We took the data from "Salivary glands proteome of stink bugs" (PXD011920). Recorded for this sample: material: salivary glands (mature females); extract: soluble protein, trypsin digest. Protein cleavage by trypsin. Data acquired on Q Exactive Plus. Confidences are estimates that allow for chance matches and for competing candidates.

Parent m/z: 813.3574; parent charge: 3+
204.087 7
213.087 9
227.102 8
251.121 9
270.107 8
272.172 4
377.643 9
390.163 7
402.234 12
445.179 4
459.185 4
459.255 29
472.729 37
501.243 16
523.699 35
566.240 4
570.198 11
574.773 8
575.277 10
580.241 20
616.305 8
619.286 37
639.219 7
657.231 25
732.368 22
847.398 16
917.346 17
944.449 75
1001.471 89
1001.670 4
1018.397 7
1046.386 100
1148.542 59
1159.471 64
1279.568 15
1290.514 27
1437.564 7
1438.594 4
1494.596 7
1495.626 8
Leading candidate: DMHGESPYEIMFGPDIC(cam)GPGTK
Confidence: very strong, 99%
Modified residues: carbamidomethylation on C17
Molecular formula: C105H156N26O35S3
Calculated monoisotopic mass: 2437.0389 Da
Precursor error: +4.7 ppm
Share of listed intensity explained: 92%
Cleavages seen: 14 of 21
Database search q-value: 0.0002
Order taken from the database: D1-E5, P19-K22
Ion assignments:
| m/z | ion |
|---|---|
| 1046.386 | b_9 |
| 1001.471 | y_10 |
| 944.449 | y_9 |
| 1159.471 | b_10 |
| 1148.542 | y_11 |
| 472.729 | y_9++ |
| 619.286 | y_6 |
| 523.699 | b_9++ |
| 459.255 | y_5 |
| 1290.514 | b_11 |
| 657.231 | b_6 |
| 732.368 | y_7 |
| 580.241 | b_10++ |
| 917.346 | b_8 |
| 847.398 | y_8 |
| 501.243 | y_10++ |
| 1279.568 | y_12 |
| 402.234 | y_4 |
| 570.198 | b_5 |
| 575.277 | y_11++ isotope |
| 377.643 | b_7++ |
| 213.087 | internal PD |
| 270.107 | internal GPD |
| 574.773 | y_11++ |
| 639.219 | b_6-H2O |
| 1494.596 | b_13 |
| 390.163 | internal PYE |
| 1018.397 | a_9 |